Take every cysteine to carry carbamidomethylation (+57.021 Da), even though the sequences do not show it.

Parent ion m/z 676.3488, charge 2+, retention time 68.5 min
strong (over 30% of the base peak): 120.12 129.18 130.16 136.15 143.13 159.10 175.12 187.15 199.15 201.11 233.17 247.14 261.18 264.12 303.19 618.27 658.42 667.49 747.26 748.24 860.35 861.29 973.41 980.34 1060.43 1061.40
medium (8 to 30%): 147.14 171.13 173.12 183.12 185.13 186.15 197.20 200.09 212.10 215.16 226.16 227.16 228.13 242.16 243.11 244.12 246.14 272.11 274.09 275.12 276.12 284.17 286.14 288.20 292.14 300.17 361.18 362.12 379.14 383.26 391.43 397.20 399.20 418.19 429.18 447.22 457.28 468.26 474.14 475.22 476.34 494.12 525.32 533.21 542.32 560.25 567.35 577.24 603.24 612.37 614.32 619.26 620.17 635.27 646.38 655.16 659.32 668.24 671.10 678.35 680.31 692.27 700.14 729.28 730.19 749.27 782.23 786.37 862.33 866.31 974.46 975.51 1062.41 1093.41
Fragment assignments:
- 175.12: y_1
- 246.14: y_2
- 303.19: y_3
- 418.19: y_4
- 618.27: y_6
- 747.26: y_7
- 860.35: y_8
- 973.41: y_9
- 1060.43: y_10
- 612.37: y_11^2
- 292.14: b_2
- 379.14: b_3
- 729.28: y_7-18
- 274.09: b_2-18
- 474.14: b_4-18
- 475.22: b_4-17
- 264.12: a_2
- 577.24: a_5
- 667.49: parent-18^2
- 136.15: imm. Y
- 619.26: y_6 13C
- 748.24: y_7 13C
- 861.29: y_8 13C
- 974.46: y_9 13C
- 1061.40: y_10 13C
Leading candidate: QYSILESLDGAR (99%)
Molecular formula: C58H94N16O21; Mass error: +3.8 ppm; Share of listed intensity explained: 36%; Cleavages seen: 10 of 11; Precursor neutral mass: 1350.683 Da; Stretches of unproven order: S7-L8

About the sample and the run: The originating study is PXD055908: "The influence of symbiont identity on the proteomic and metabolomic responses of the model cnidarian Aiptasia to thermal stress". The sample was taken from Exaiptasia diaphana. Sample details: material: host tissue fraction (symbionts removed). The sample was digested using trypsin. Mass spectrometer: Orbitrap Fusion Lumos. Fragmentation method: HCD. MS2 resolution: low (0.5 m/z tolerance).